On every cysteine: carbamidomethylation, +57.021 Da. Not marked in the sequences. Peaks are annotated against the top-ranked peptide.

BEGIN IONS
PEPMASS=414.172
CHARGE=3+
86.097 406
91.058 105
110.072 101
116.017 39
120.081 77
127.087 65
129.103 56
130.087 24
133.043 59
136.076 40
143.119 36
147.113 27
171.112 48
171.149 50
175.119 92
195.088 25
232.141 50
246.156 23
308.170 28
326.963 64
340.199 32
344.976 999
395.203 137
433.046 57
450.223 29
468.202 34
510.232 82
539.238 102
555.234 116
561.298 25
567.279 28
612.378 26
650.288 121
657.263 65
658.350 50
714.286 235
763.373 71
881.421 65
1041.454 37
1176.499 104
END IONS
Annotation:
175.119,y1
232.141,y2
395.203,y3
555.234,y4
195.088,b2
308.170,b3
468.202,b4
539.238,b5
86.097,imm. L/I
110.072,imm. H
133.043,imm. C(cam)
136.076,imm. Y
Best hit: HGICAM[Oxidation]CYGR, probability 0.99
Calculated monoisotopic mass: 1239.4947 Da
Matched intensity: 31%
Bonds covered: 8 of 9
Species: Pseudomonas aeruginosa
Residues the ladder does not order: H1-G2

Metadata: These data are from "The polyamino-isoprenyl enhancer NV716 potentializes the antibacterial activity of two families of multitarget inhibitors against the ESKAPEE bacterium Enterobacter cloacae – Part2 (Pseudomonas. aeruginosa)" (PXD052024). The sample was sourced from Pseudomonas aeruginosa BWHPSA046. Experimental condition: strain: PAO1; material: total cell lysate; extract: streptavidin enrichment of desthiobiotin-clicked proteins. Proteins were digested with trypsin. Mass spectrometer: Q Exactive Plus. The software merged each recognised isotope cluster into one peak at charge 1.